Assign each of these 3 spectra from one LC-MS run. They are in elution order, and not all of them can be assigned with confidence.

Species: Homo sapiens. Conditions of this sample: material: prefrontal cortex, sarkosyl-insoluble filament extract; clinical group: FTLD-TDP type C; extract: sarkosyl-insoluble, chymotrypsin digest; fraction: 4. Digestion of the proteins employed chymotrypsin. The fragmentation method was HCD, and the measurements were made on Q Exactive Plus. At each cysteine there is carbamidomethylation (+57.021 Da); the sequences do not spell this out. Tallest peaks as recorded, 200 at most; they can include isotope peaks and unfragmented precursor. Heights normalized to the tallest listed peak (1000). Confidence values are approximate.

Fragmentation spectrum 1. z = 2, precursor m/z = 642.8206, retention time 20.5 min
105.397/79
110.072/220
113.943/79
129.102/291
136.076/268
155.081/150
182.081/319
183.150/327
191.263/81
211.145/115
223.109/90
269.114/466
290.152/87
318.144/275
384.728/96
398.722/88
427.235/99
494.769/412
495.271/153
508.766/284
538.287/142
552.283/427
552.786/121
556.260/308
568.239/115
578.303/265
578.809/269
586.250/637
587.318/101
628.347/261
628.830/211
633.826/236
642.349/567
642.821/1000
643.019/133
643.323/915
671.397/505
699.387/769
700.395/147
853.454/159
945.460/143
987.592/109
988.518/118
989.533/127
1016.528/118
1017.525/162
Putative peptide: GRKTGQAPGYSY [95%]
Share of listed intensity explained: 59%
Peak labels:
136.076 Y immonium
155.081 int PG
182.081 y1
269.114 y2
318.144 int PGY
398.722 b8(2+)
427.235 b9(2+)
508.766 b10(2+)
552.283 b11(2+)
552.786 b11(2+) isotope
568.239 y5-18
586.250 y5
628.347 b6
642.821 precursor(2+)
643.323 precursor(2+) isotope
671.397 a7
699.387 b7
700.395 b7 isotope
853.454 b9
1016.528 b10

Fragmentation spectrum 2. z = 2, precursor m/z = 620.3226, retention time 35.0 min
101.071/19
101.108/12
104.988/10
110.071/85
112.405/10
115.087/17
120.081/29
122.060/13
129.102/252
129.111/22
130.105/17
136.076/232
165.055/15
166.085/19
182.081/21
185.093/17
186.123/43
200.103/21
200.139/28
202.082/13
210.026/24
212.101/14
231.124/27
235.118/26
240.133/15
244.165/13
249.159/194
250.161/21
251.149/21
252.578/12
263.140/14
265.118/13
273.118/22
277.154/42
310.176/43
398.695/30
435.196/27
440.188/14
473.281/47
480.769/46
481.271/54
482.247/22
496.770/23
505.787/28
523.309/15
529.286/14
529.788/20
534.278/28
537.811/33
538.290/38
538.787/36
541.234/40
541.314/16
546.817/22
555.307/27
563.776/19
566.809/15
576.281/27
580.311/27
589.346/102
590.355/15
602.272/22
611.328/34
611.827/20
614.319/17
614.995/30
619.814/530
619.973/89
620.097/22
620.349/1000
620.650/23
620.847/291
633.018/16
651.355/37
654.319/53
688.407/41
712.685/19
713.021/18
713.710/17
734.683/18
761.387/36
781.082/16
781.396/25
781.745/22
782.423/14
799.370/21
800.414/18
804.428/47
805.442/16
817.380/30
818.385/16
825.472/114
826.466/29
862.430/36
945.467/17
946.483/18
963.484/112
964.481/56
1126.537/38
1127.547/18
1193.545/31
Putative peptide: IYTTSNHIKY [98%]
Share of listed intensity explained: 22%
Peak labels:
101.108 K immonium
110.071 H immonium
136.076 Y immonium
182.081 y1
249.159 a2
250.161 a2 isotope
277.154 b2
310.176 y2
440.188 int TSNH
482.247 y8(2+)
529.788 b9(2+)
563.776 y9(2+)
611.328 precursor-18(2+)
611.827 precursor-18(2+) isotope
761.387 y6
799.370 b7-18
817.380 b7
818.385 b7 isotope
862.430 y7
945.467 y8-18
963.484 y8
964.481 y8 isotope
1126.537 y9
1127.547 y9 isotope

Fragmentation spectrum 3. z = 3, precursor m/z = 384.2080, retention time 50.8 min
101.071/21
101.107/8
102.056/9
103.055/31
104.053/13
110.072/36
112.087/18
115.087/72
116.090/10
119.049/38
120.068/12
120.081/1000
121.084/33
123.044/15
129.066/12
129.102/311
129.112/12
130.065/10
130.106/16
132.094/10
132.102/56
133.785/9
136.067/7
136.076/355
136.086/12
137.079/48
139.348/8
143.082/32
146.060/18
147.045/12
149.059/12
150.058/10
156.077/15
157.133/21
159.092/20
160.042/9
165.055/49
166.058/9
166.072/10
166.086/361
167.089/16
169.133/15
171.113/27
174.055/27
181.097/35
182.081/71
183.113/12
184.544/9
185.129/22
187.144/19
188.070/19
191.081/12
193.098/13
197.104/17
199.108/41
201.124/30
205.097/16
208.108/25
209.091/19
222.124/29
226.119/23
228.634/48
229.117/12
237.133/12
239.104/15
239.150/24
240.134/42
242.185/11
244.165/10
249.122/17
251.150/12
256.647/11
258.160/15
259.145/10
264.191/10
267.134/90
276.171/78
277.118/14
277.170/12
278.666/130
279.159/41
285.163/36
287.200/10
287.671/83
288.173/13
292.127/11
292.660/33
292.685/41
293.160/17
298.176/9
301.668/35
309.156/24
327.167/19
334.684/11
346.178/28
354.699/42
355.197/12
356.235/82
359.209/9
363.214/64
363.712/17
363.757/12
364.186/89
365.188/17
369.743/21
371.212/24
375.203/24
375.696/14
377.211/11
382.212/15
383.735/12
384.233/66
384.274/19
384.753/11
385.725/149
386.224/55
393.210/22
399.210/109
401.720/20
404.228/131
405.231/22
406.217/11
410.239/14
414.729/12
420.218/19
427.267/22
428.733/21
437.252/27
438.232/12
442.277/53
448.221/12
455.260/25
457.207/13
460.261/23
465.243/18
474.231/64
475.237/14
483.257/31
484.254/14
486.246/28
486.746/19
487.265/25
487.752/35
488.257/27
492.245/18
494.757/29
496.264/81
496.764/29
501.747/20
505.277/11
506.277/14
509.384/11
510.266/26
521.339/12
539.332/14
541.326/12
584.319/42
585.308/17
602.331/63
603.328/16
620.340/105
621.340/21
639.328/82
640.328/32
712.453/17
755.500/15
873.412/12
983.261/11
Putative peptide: RQNLGRMYL [60%]; alternatively none of these [40%]
Peak labels:
101.071 Q immonium
104.053 M immonium
112.087 R-17 immonium
129.112 a1
132.102 y1
136.076 Y immonium
137.079 Y immonium isotope
256.647 b4(2+)
285.163 b2
354.699 b6-17(2+)
355.197 b6-17(2+) isotope
363.214 b6(2+)
363.712 b6(2+) isotope
371.212 a3
399.210 b3
420.218 b7-17(2+)
428.733 b7(2+)
501.747 b8-17(2+)
510.266 b8(2+)
639.328 y5
640.328 y5 isotope